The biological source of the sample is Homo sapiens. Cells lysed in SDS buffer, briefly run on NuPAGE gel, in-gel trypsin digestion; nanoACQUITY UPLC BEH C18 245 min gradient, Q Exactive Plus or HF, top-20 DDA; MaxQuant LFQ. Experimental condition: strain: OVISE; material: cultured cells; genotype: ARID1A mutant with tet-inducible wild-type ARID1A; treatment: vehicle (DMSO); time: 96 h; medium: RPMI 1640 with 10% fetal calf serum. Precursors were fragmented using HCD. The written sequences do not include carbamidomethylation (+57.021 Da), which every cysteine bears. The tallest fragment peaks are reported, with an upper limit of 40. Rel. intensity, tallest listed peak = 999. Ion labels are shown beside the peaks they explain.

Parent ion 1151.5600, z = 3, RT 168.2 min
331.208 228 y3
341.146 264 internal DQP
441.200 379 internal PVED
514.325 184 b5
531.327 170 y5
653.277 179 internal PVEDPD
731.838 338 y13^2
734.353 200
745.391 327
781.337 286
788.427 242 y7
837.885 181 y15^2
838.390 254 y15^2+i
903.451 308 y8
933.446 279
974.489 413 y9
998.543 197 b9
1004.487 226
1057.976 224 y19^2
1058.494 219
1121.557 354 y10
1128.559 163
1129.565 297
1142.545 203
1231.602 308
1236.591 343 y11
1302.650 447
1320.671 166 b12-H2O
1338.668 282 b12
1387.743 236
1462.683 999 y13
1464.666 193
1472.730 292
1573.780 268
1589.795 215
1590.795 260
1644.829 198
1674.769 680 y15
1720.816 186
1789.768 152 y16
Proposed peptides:
1. LVSTLIQDQPDQPVEDPDPEDFADEQSLVGR - 0.90
Formula: C148H230N38O57
Protein: Vacuolar protein sorting-associated protein 35 (VPS35, Q96QK1)
Order not shown by the fragments: L1-L5, I6-Q9, P10-Q12, P13-E15, P17-D18, P19-E20, E25-Q26, S27-L28, V29-R31